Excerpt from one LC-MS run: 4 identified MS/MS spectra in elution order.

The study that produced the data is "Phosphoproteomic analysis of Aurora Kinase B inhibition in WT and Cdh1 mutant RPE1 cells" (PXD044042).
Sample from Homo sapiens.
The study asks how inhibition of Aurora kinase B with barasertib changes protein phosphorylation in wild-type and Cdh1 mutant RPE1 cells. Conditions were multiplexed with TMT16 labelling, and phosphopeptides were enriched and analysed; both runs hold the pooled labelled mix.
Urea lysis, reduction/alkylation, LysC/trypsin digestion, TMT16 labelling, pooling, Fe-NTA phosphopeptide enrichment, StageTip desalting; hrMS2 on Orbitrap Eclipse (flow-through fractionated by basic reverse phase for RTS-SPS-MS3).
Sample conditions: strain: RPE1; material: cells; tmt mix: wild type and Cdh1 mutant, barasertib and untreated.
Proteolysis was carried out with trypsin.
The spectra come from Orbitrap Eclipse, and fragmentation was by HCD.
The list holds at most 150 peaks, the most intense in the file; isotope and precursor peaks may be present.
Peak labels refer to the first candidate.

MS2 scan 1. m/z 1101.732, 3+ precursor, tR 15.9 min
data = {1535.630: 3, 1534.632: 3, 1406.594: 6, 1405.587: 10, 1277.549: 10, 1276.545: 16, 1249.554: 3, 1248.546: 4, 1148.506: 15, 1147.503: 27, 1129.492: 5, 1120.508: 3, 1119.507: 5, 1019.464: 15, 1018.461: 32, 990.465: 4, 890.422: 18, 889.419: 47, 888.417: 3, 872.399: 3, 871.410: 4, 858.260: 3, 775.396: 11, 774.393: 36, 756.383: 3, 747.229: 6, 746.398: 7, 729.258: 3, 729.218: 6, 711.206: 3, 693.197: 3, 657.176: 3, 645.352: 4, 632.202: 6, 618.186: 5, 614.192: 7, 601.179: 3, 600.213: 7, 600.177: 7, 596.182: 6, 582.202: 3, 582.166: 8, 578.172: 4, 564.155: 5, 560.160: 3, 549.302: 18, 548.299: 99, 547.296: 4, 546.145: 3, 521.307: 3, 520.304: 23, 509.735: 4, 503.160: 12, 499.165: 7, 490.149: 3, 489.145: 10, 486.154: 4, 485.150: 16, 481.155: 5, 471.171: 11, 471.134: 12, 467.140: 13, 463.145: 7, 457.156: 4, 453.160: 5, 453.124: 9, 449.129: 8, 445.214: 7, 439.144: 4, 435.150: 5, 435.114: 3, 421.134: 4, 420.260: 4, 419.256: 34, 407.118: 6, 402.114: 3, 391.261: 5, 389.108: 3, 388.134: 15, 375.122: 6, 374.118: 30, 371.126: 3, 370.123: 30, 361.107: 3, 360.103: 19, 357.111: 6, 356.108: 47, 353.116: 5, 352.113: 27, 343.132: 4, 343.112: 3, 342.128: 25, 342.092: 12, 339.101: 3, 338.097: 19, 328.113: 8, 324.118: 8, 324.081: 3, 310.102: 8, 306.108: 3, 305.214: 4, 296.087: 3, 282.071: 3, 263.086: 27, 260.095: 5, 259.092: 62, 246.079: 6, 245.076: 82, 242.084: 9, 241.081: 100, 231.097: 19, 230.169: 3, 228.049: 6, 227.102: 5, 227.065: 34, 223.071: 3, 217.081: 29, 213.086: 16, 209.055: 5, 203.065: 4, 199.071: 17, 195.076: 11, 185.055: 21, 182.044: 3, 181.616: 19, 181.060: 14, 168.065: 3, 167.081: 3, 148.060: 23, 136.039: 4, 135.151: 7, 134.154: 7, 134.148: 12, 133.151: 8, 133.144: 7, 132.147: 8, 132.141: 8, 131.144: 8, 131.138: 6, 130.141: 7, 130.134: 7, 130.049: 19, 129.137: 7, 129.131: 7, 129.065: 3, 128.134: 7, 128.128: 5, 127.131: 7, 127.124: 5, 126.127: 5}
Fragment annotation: 126.127 [reporter ion], 127.124 [reporter ion], 127.131 [reporter ion], 128.128 [reporter ion], 128.134 [reporter ion], 129.131 [reporter ion], 129.137 [reporter ion], 130.049 [y1-H2O], 130.134 [reporter ion], 130.141 [reporter ion], 131.138 [reporter ion], 131.144 [reporter ion], 132.141 [reporter ion], 132.147 [reporter ion], 133.144 [reporter ion], 133.151 [reporter ion], 134.148 [reporter ion], 134.154 [reporter ion], 135.151 [reporter ion], 148.060 [y1], 245.076 [y2-H2O], 246.079 [y2-H2O iso1], 263.086 [y2], 305.214 [cleaved tag], 324.118 [int(PED-H2O)], 342.092 [int(DED-H2O)], 342.128 [int(PED)], 343.132 [int(PED) iso1], 360.103 [int(DED)], 361.107 [int(DED) iso1], 370.123 [int(EEE-H2O)], 371.126 [int(EEE-H2O) iso1], 374.118 [y3-H2O], 375.122 [y3-H2O iso1], 388.134 [int(EEE)], 391.261 [a1], 419.256 [b1], 420.260 [b1 iso1], 471.171 [int(EPED)], 489.145 [y4-H2O], 490.149 [y4-H2O iso1], 503.160 [int(EDEE)], 520.304 [a2], 521.307 [a2 iso1], 548.299 [b2], 549.302 [b2 iso1], 600.213 [int(PEDEE)], 618.186 [y5-H2O], 645.352 [b3], 729.258 [int(PEDEEE)], 746.398 [a4], 747.229 [y6-H2O], 756.383 [b4-H2O], 774.393 [b4], 775.396 [b4 iso1], 871.410 [b5-H2O], 872.399 [b5-NH3], 889.419 [b5], 890.422 [b5 iso1], 990.465 [a6], 1018.461 [b6], 1019.464 [b6 iso1], 1119.507 [a7], 1120.508 [a7 iso1], 1129.492 [b7-H2O], 1147.503 [b7], 1148.506 [b7 iso1], 1248.546 [a8], 1249.554 [a8 iso1], 1276.545 [b8], 1277.549 [b8 iso1], 1405.587 [b9], 1406.594 [b9 iso1], 1534.632 [b10], 1535.630 [b10 iso1]
ID: [TMTpro]-NEPEDEEEEEEEEDEDEEEEDEDE
Conf.: 0.99
Modifications: a TMTpro tag on the N-terminus; Formula: C122[13C]7H184N26[15N]2O73; Explained intensity: 57%; Protein: High mobility group protein B2 (HMGB2, P26583); Species: Homo sapiens; Specificity: one end was not made by the enzyme

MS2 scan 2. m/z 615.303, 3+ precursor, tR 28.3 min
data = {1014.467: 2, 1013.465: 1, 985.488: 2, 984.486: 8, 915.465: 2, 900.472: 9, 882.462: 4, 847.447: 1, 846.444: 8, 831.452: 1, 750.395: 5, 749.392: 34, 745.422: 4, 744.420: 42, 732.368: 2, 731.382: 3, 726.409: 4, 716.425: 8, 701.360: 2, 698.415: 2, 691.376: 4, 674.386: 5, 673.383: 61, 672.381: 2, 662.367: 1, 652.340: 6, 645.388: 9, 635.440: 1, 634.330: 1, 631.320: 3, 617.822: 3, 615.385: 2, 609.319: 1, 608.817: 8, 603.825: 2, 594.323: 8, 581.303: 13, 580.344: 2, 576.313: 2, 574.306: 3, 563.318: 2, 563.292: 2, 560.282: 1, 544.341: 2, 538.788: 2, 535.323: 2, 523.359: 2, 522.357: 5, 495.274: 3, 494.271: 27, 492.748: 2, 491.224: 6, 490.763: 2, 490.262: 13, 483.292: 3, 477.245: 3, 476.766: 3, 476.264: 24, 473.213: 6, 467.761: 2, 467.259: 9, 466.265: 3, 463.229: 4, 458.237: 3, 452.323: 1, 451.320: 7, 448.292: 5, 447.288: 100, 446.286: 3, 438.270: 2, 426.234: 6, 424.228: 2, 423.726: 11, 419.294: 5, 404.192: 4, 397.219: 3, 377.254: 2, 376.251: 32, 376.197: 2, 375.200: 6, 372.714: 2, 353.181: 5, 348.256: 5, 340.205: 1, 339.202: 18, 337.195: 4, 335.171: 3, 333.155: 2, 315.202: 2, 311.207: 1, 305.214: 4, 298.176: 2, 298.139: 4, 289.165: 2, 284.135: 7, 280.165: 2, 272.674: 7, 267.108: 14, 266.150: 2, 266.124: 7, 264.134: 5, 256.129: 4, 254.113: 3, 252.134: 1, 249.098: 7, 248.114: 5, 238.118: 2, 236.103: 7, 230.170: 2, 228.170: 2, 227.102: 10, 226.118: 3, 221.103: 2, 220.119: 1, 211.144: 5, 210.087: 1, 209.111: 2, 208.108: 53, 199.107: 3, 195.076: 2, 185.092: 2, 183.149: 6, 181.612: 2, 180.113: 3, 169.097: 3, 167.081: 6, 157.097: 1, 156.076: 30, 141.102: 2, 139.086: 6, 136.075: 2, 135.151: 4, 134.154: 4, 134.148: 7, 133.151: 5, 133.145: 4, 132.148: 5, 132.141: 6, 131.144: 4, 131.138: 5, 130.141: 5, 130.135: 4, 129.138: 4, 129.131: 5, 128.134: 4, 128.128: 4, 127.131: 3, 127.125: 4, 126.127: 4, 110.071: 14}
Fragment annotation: 110.071 [immonium H], 126.127 [reporter ion], 127.125 [reporter ion], 127.131 [reporter ion], 128.128 [reporter ion], 128.134 [reporter ion], 129.131 [reporter ion], 129.138 [reporter ion], 130.135 [reporter ion], 130.141 [reporter ion], 131.138 [reporter ion], 131.144 [reporter ion], 132.141 [reporter ion], 132.148 [reporter ion], 133.145 [reporter ion], 133.151 [reporter ion], 134.148 [reporter ion], 134.154 [reporter ion], 135.151 [reporter ion], 141.102 [int(AP-CO)], 156.076 [y1], 157.097 [int(SP-CO)], 167.081 [int(SP-H2O)], 169.097 [int(AP)], 183.149 [int(PL-CO)], 185.092 [int(SP)], 199.107 [int(PE-CO)], 211.144 [int(PL)], 227.102 [int(PE)], 238.118 [int(PAS-H2O)], 256.129 [int(PAS)], 266.124 [y2-H2O], 266.150 [int(PPA)], 267.108 [y2-NH3], 280.165 [int(SPL-H2O)], 284.135 [y2], 298.139 [int(APE)], 298.176 [int(SPL)], 305.214 [cleaved tag], 339.202 [int(PLQ)], 340.205 [int(PLQ) iso1], 348.256 [a1], 353.181 [int(PPAS)], 375.200 [y7++], 376.251 [b1], 377.254 [b1 iso1], 397.219 [y3], 419.294 [a2], 423.726 [y8++], 424.228 [y8++ iso1], 426.234 [int(SPLQ)], 447.288 [b2], 448.292 [b2 iso1], 458.237 [y9-H3PO4++], 466.265 [int(PASPL)], 476.264 [y4-H2O], 477.245 [y4-NH3], 494.271 [y4], 495.274 [y4 iso1], 544.341 [b3], 563.292 [y5-H2O], 563.318 [int(PPASPL)], 581.303 [y5], 594.323 [int(PASPLQ)], 634.330 [y6-H2O], 645.388 [a4], 652.340 [y6], 673.383 [b4], 674.386 [b4 iso1], 716.425 [a5], 726.409 [b5-H2O], 731.382 [y7-H2O], 732.368 [y7-NH3], 744.420 [b5], 745.422 [b5 iso1], 749.392 [y7], 750.395 [y7 iso1], 831.452 [b6], 846.444 [y8], 847.447 [y8 iso1], 900.472 [b7-H3PO4], 915.465 [y9-H3PO4]
ID: [TMTpro]-AAPEASS[Phospho]PPASPLQH
Conf.: 0.98
Modifications: a TMTpro tag on the N-terminus and phosphorylation on S7; Formula: C71[13C]7H124N19[15N]2O28P; Explained intensity: 73%; Protein: Protein Niban 2 (NIBAN2, Q96TA1); Species: Homo sapiens; Specificity: one end was not made by the enzyme

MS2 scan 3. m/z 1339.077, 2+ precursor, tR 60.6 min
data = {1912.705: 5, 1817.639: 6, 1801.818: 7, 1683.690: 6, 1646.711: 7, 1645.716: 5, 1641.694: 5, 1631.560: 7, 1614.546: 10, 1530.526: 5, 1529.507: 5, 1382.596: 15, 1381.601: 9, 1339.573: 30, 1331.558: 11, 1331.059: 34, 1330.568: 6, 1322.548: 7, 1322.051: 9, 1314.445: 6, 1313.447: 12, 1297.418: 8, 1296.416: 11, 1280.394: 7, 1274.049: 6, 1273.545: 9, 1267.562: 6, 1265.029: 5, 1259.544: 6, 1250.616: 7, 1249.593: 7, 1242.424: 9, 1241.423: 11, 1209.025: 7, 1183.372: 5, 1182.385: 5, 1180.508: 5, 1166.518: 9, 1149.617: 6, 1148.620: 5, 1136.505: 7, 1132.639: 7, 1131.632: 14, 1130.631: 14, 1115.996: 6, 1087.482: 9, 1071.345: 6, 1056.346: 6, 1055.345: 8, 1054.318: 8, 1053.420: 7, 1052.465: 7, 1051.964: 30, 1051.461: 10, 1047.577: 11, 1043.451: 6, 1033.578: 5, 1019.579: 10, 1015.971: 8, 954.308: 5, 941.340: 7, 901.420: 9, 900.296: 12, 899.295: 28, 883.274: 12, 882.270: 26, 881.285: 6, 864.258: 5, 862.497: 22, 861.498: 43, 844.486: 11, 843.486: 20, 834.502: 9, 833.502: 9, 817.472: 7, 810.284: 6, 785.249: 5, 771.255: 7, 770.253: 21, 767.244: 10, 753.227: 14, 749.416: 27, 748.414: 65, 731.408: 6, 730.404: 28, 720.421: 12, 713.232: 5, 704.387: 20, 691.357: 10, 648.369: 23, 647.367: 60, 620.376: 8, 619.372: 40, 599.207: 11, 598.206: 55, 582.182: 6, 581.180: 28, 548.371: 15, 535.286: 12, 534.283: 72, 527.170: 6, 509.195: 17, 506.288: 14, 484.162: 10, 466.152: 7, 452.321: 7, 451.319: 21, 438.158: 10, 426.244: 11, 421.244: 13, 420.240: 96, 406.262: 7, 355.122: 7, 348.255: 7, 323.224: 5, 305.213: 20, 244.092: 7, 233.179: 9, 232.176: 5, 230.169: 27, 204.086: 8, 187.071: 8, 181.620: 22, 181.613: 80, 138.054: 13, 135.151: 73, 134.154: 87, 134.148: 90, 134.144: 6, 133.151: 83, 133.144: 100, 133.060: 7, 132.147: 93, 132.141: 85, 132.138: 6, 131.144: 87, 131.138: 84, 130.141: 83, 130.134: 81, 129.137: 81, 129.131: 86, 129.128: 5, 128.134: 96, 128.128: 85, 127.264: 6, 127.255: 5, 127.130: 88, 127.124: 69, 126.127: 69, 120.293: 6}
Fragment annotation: 126.127 [reporter ion], 127.124 [reporter ion], 127.130 [reporter ion], 128.128 [reporter ion], 128.134 [reporter ion], 129.128 [reporter ion], 129.131 [reporter ion], 129.137 [reporter ion], 130.134 [reporter ion], 130.141 [reporter ion], 131.138 [reporter ion], 131.144 [reporter ion], 132.138 [reporter ion], 132.141 [reporter ion], 132.147 [reporter ion], 133.144 [reporter ion], 133.151 [reporter ion], 134.144 [reporter ion], 134.148 [reporter ion], 134.154 [reporter ion], 135.151 [reporter ion], 187.071 [int(EG)], 244.092 [int(EN)], 305.213 [cleaved tag], 420.240 [b1], 421.244 [b1 iso1], 506.288 [a2], 527.170 [y5], 534.283 [b2], 535.286 [b2 iso1], 581.180 [y6-NH3], 582.182 [y6-NH3 iso1], 598.206 [y6], 599.207 [y6 iso1], 619.372 [a3], 620.376 [a3 iso1], 647.367 [b3], 648.369 [b3 iso1], 713.232 [y7], 720.421 [a4], 730.404 [b4-H2O], 731.408 [b4-H2O iso1], 748.414 [b4], 749.416 [b4 iso1], 753.227 [y8-NH3], 770.253 [y8], 771.255 [y8 iso1], 833.502 [a5], 834.502 [a5 iso1], 843.486 [b5-H2O], 844.486 [b5-H2O iso1], 861.498 [b5], 862.497 [b5 iso1], 881.285 [y9-H2O], 882.270 [y9-NH3], 883.274 [y9-NH3 iso1], 899.295 [y9], 900.296 [y9 iso1], 1019.579 [a6], 1047.577 [b6], 1054.318 [y11-NH3], 1071.345 [y11], 1148.620 [b7], 1149.617 [b7 iso1], 1182.385 [y12-NH3], 1296.416 [y13-NH3], 1297.418 [y13-NH3 iso1], 1313.447 [y13], 1314.445 [y13 iso1], 1330.568 [precursor-NH3++], 1529.507 [y15], 1912.705 [y18-NH3]
ID: [TMTpro]-DNLTLWTSENQGDEGDAGEGEN, carrying a sodium ion in place of a proton (+21.982 Da) at an undetermined site
Conf.: 0.90
Protein: 14-3-3 protein beta/alpha (YWHAB, P31946); Species: Homo sapiens

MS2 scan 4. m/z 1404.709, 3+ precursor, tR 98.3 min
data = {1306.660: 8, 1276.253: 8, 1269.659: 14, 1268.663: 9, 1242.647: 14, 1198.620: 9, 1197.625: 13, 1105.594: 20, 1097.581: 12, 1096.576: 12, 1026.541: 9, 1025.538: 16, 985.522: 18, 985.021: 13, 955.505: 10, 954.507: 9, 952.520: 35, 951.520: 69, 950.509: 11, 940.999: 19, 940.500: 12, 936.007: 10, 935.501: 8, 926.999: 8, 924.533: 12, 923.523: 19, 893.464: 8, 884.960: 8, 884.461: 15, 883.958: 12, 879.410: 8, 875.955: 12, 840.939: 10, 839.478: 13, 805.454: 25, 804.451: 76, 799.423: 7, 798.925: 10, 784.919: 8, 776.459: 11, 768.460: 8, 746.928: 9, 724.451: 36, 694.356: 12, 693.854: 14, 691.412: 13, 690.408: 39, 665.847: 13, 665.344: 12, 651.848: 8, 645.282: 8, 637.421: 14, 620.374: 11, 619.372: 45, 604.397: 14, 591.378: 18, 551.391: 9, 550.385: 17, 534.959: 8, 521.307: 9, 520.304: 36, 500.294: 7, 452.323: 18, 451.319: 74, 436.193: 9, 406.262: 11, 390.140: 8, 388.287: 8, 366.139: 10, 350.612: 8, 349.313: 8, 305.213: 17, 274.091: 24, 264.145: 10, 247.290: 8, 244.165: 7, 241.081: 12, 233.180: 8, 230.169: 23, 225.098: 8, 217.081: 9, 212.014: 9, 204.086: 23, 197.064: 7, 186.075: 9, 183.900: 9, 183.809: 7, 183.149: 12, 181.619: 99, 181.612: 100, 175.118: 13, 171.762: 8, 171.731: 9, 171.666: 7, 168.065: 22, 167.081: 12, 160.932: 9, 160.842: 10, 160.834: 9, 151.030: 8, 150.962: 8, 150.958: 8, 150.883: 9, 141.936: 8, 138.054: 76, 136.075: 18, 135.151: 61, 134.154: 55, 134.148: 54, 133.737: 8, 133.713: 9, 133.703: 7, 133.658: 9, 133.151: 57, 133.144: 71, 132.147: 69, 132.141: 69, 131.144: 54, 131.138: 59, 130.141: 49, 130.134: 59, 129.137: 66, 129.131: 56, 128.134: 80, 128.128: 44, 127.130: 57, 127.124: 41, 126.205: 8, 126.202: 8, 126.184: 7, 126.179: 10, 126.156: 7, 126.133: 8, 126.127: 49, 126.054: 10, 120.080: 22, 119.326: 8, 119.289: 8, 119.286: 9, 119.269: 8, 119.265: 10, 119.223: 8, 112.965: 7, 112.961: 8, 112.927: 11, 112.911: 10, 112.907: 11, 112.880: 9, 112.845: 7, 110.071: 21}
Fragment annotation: 110.071 [immonium H], 120.080 [immonium F], 126.127 [reporter ion], 126.133 [reporter ion], 127.124 [reporter ion], 127.130 [reporter ion], 128.128 [reporter ion], 128.134 [reporter ion], 129.131 [reporter ion], 129.137 [reporter ion], 130.134 [reporter ion], 130.141 [reporter ion], 131.138 [reporter ion], 131.144 [reporter ion], 132.141 [reporter ion], 132.147 [reporter ion], 133.144 [reporter ion], 133.151 [reporter ion], 134.148 [reporter ion], 134.154 [reporter ion], 135.151 [reporter ion], 136.075 [immonium Y], 217.081 [int(SE)], 225.098 [int(HS)], 305.213 [cleaved tag], 406.262 [b1], 436.193 [int(PGHSG)], 451.319 [y1], 452.323 [y1 iso1], 520.304 [b2], 521.307 [b2 iso1], 550.385 [y2], 551.391 [y2 iso1], 591.378 [a3], 619.372 [b3], 620.374 [b3 iso1], 637.421 [y3], 665.344 [b10++], 665.847 [b10++ iso1], 690.408 [b4], 691.412 [b4 iso1], 693.854 [b11++], 694.356 [b11++ iso1], 724.451 [y4], 776.459 [a5], 798.925 [b13++], 799.423 [b13++ iso1], 804.451 [b5], 805.454 [b5 iso1], 839.478 [y5], 840.939 [b14-NH3++], 883.958 [b15-H2O++], 884.461 [b15-H2O++ iso1], 884.960 [b15-H2O++ iso2], 923.523 [a6], 924.533 [a6 iso1], 940.500 [b16-H2O++], 940.999 [b16-NH3++], 951.520 [b6], 952.520 [b6 iso1], 954.507 [y6], 955.505 [y6 iso1], 985.021 [b17++], 985.522 [b17++ iso1], 1025.538 [y7], 1026.541 [y7 iso1], 1096.576 [y8], 1097.581 [y8 iso1], 1105.594 [b8], 1197.625 [y9], 1198.620 [y9 iso1], 1242.647 [b9], 1268.663 [y10], 1269.659 [y10 iso1]
ID: [TMTpro]-TNVANFPGHSGPITSIAFSEN[Deamidated]GYYLATAADDSSVK[TMTpro] isolated at M+1
Conf.: 0.90
Modifications: a TMTpro tag on the N-terminus, deamidation on N21 and a TMTpro tag on K35; Formula: C175[13C]14H286N42[15N]4O62; Explained intensity: 68%; Protein: Pre-mRNA-processing factor 19 (PRPF19, Q9UMS4); Species: Homo sapiens